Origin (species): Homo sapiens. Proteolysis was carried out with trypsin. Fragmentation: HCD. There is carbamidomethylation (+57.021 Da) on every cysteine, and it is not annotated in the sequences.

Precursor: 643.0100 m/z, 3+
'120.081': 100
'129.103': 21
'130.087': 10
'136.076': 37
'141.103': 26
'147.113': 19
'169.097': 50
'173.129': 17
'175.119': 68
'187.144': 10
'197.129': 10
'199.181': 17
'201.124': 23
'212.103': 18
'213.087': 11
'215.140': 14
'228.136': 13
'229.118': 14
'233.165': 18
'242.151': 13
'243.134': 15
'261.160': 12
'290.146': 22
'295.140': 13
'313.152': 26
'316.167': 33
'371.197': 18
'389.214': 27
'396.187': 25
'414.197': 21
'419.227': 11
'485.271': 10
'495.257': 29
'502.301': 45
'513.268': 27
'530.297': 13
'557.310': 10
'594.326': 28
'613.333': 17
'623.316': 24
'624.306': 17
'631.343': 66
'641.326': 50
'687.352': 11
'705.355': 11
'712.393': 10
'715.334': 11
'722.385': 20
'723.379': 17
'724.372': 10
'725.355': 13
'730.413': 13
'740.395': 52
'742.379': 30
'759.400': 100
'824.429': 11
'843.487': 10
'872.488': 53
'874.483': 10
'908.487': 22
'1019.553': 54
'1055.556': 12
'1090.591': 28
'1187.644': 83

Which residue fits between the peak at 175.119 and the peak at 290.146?
The match is aspartate (D): gap 115.027, residue mass 115.027.

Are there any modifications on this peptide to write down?
None.

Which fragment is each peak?
y1 +R = 175.12 | y2 +D = 290.15 | y3 +V = 389.21 | y4 +L = 502.30 | y5 +E = 631.34 | y6 +Q = 759.40 | y7 +L = 872.49 | y8 +F = 1019.55 | y9 +A = 1090.59 | y10 +P = 1187.64 | y10²⁺ = 594.33 | b2 +PN = 212.10 | b3 +T = 313.15 | b4 +T = 414.20 | b5 +V = 513.27 | b6 +Q = 641.33 | b7 +V = 740.40 | b9 +PA = 908.49 | b10 +F = 1055.56 | y4-NH3 = 485.27 | y5-H2O = 613.33 | y6-NH3 = 742.38 | b3-H2O = 295.14 | b4-H2O = 396.19 | b5-H2O = 495.26 | b6-H2O = 623.32 | b6-NH3 = 624.31 | b7-H2O = 722.39 | internal PA-CO = 141.10 | internal PA = 169.10 | internal TV-CO = 173.13 | internal VP = 197.13 | internal TV = 201.12 | internal EL-CO = 215.14 | internal VQ = 228.14 | internal FL-CO = 233.17 | internal LQ = 242.15 | internal EL = 243.13 | internal FL = 261.16 | internal PAF = 316.17 | internal PAFLQ = 557.31 | immonium F = 120.08

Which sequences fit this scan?
1. PNTTVQVPAFLQELVDR (0.90)

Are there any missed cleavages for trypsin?
No, none.

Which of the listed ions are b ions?
b2, b3, b4, b5, b6, b7, b9 and b10.

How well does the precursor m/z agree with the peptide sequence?
The calculated m/z comes out at 643.0143, for an error of -6.7 ppm.